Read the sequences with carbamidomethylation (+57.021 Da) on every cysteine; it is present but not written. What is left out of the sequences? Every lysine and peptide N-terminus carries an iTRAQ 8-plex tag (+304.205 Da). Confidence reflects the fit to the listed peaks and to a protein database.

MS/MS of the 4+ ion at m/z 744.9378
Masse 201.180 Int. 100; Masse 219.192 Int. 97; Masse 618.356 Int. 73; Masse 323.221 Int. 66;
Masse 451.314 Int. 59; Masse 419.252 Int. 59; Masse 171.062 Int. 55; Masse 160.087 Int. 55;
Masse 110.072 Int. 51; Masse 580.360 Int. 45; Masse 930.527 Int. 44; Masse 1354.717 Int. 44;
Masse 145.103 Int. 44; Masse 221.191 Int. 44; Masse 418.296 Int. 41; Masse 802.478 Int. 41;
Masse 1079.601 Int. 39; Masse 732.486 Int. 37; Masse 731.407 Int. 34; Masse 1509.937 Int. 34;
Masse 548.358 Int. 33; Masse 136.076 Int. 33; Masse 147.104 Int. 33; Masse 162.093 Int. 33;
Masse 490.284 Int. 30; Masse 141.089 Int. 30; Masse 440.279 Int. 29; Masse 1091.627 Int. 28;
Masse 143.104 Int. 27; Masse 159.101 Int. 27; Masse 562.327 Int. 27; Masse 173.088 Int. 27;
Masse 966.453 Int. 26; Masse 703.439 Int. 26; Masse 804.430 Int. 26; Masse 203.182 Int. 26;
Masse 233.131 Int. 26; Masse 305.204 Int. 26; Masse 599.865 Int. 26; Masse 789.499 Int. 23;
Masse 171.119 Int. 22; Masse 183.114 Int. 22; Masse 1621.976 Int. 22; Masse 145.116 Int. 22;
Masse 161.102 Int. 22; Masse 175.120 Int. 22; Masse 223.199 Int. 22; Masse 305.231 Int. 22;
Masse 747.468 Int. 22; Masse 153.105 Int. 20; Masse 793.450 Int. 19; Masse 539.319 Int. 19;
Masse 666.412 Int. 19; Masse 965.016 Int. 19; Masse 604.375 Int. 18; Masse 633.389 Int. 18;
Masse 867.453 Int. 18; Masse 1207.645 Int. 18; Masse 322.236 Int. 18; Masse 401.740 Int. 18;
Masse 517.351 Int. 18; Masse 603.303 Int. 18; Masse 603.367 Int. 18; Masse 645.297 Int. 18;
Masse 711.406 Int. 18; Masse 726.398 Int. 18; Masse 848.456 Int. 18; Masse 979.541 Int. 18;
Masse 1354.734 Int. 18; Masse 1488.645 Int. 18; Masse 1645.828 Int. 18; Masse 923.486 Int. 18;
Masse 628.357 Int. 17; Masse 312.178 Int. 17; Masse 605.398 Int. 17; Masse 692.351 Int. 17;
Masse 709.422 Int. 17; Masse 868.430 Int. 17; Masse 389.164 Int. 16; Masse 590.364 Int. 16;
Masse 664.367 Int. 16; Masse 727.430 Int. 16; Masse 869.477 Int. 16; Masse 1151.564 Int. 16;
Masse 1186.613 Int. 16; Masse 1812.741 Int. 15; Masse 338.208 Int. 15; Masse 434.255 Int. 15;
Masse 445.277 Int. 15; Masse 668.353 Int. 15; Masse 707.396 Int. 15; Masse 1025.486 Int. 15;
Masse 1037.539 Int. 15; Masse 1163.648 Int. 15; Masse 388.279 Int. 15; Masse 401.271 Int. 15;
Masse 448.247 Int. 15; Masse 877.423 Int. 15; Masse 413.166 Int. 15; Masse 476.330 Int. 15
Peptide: NAQLAQYNFILVVGEKEK
Posterior probability: 99%
Molecular formula: C115[13C]21H222N33[15N]3O37
Precursor error: +0.3 ppm
Intensity explained: 21%
Precursor neutral mass: 2975.722 Da
Residues the ladder does not order: L4-A5, Y7-N8, L11-V13, G14-K16
Peak annotations: 451.314 [y(1)] | 580.360 [y(2)] | 599.865 [y(5)++] | 1509.937 [y(8)] | 419.252 [b(1)] | 490.284 [b(2)] | 618.356 [b(3)] | 802.478 [b(5)] | 930.527 [b(6)] | 1207.645 [b(8)] | 1354.717 [b(9)] | 1079.601 [y(13)-NH3++] | 590.364 [a(3)] | 136.076 [imm Y]

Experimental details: In terms of species, the sample is from Mus musculus. The sample: material: cultured fibroblast cells; time: 24 h treatment; medium: DMEM with 10% fetal bovine serum; mixed in run: normal NIH-3T3 and Ras-transformed NIH-3T3 cells treated with vehicle (DMSO), geldanamycin, PU-H71 or pochoxime A. Protease for the digest: trypsin. What were the spectra measured on? TripleTOF 5600.